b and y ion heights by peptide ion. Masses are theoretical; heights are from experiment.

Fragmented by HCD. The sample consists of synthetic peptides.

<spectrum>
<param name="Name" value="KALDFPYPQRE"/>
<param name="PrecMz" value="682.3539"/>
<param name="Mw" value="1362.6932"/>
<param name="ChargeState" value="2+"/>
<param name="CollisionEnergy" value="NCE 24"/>
<mass>200.14 304.16 313.22 395.20 428.25 468.73 529.27 575.32 608.83 672.37 692.34 789.39 835.43 936.46 1051.48 1060.55 1164.57 1235.61</mass>
<abundance>12 4 15 2 51 3 29 46 12 3 8 100 15 56 20 2 23 20</abundance>
<ion>"b2" "y2" "b3" "y6(2+)" "b4" "y7(2+)" "y4" "b5" "b10(2+)" "b6" "y5" "y6" "b7" "y7" "y8" "b9" "y9" "y10"</ion>
</spectrum>

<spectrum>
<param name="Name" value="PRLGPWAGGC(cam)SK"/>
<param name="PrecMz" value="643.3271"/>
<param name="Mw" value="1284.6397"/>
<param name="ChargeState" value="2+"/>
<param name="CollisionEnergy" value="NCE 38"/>
<mass>147.11 234.14 254.16 354.20 367.25 389.72 394.18 418.23 424.27 446.74 451.20 508.22 521.32 526.76 579.26 594.80 707.40 765.33 778.44 835.46 862.39 892.48 919.41 1032.49 1052.51 1139.54 1188.59</mass>
<abundance>70 100 67 8 10 17 34 11 25 7 32 69 8 4 49 6 52 7 55 34 18 75 22 23 12 9 4</abundance>
<ion>"y1" "y2" "b2" "b6(2+)" "b3" "b7(2+)" "y3" "b8(2+)" "b4" "b9(2+)" "y4" "y5" "b5" "b10(2+)" "y6" "y11(2+)" "b6" "y7" "b7" "b8" "y8" "b9" "y9" "y10" "b10" "b11" "y11"</ion>
</spectrum>

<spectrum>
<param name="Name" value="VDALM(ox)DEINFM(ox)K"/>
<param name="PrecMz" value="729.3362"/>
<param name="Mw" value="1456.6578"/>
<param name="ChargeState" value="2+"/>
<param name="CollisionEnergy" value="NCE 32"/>
<mass>147.11 215.10 286.14 294.15 399.22 441.22 530.23 546.26 555.26 586.77 622.29 661.29 668.34 790.33 797.39 903.41 912.41 1017.46 1059.45 1172.53 1243.57 1358.60</mass>
<abundance>10 68 100 25 9 23 10 4 41 9 1 2 19 3 13 2 37 1 33 5 3 3</abundance>
<ion>"y1" "b2" "b3" "y2" "b4" "y3" "y8(2+)" "b5" "y4" "y9(2+)" "y10(2+)" "b6" "y5" "b7" "y6" "b8" "y7" "b9" "y8" "y9" "y10" "y11"</ion>
</spectrum>

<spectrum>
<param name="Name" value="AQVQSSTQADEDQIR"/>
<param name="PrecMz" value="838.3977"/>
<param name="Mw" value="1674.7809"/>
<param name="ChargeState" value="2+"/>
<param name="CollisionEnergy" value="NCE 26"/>
<mass>175.12 200.10 288.20 299.17 416.26 427.23 514.26 531.29 538.25 601.29 625.29 660.33 689.32 702.34 738.85 775.36 802.88 830.40 846.40 901.44 974.45 1016.46 1075.50 1145.51 1162.53 1249.57 1260.53 1377.62 1388.59 1476.69</mass>
<abundance>11 100 6 42 11 14 12 10 2 3 2 14 18 5 30 30 3 12 44 5 28 2 34 4 44 91 2 39 1 23</abundance>
<ion>"y1" "b2" "y2" "b3" "y3" "b4" "b5" "y4" "y9(2+)" "b6" "y11(2+)" "y5" "y12(2+)" "b7" "y13(2+)" "y6" "y14(2+)" "b8" "y7" "b9" "y8" "b10" "y9" "b11" "y10" "y11" "b12" "y12" "b13" "y13"</ion>
</spectrum>

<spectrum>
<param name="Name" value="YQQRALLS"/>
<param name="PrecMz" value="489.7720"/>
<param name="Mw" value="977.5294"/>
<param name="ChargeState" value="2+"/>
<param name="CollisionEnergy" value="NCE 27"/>
<mass>106.05 219.13 288.65 292.13 324.17 380.71 408.24 437.25 559.36 576.29 647.33 687.41 760.41 815.47 873.49</mass>
<abundance>14 24 1 19 12 26 2 5 7 6 19 60 100 15 19</abundance>
<ion>"y1" "y2" "b4(2+)" "b2" "b5(2+)" "b6(2+)" "y7(2+)" "b7(2+)" "y5" "b4" "b5" "y6" "b6" "y7" "b7"</ion>
</spectrum>

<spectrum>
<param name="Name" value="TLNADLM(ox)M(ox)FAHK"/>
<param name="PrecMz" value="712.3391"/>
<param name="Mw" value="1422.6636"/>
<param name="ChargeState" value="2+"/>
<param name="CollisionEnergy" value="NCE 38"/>
<mass>147.11 215.14 284.17 329.18 355.21 398.68 400.22 455.22 502.28 512.73 515.25 548.25 605.27 628.33 649.31 796.35 909.43 1024.46 1095.50 1209.54</mass>
<abundance>25 100 90 36 45 3 8 6 36 5 6 5 2 1 23 14 10 9 6 4</abundance>
<ion>"y1" "b2" "y2" "b3" "y3" "y6(2+)" "b4" "y7(2+)" "y4" "y8(2+)" "b5" "y9(2+)" "y10(2+)" "b6" "y5" "y6" "y7" "y8" "y9" "y10"</ion>
</spectrum>

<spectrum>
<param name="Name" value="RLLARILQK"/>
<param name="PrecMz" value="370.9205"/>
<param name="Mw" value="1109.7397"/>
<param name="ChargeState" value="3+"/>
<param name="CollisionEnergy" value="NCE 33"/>
<mass>147.11 270.19 275.17 305.71 362.25 383.28 388.26 418.80 454.31 482.82 836.58</mass>
<abundance>15 8 1 100 39 9 2 44 9 27 2</abundance>
<ion>"y1" "b2" "y2" "b5(2+)" "b6(2+)" "b3" "y3" "b7(2+)" "b4" "b8(2+)" "b7"</ion>
</spectrum>